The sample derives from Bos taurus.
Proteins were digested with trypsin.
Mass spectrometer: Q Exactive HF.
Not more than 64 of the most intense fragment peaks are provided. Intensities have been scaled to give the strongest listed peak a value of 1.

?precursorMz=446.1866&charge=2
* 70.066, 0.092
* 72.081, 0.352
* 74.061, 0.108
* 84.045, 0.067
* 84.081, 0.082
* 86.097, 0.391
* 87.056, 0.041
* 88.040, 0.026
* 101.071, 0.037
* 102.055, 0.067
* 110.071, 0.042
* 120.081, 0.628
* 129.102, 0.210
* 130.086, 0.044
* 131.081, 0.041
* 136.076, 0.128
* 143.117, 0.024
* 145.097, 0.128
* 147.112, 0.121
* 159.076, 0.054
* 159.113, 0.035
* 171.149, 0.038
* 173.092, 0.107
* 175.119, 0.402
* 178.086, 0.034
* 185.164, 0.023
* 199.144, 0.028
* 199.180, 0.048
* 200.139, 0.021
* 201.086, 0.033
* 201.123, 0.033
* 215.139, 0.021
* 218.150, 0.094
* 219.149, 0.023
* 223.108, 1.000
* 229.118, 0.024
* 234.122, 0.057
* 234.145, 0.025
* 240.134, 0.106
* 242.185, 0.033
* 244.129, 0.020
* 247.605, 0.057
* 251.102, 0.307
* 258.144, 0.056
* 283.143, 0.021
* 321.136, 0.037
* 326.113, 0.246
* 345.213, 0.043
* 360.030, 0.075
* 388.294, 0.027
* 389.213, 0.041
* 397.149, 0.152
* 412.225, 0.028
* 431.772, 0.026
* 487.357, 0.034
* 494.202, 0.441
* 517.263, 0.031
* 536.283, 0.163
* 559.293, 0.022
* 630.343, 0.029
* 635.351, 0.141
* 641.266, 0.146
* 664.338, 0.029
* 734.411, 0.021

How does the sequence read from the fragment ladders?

From precursor m/z 446.1866 and charge 2+, the neutral mass comes to 890.359 Da.

The y ions, taken from the C-terminus, build up from water plus a proton (19.018):
y1 175.119: +156.101 = R
y2 326.113: +150.994 = C(+47.98)
y3 397.149: +71.036 = A
y4 494.202: +97.053 = P
y5 641.266: +147.064 = F
MH+ - last y ion: 250.10 = a gap (could be S + Y, in either order)

Together the steps give [250.10 Da]FPAC(triox)R, with each open stretch written as its mass.

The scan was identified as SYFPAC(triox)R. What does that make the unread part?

250.10 = SY (calculated 250.095)
Calculated mass 890.359 Da; observed 890.359 Da.

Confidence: 90%
Peak annotations:
175.119: y1+ +R
326.113: y2+ +C(triox)
397.149: y3+ +A
494.202: y4+ +P
247.605: y4++
641.266: y5+ +F
321.136: y5++
251.102: b2+ +SY
223.108: a2+
70.066: immonium P
120.081: immonium F
136.076: immonium Y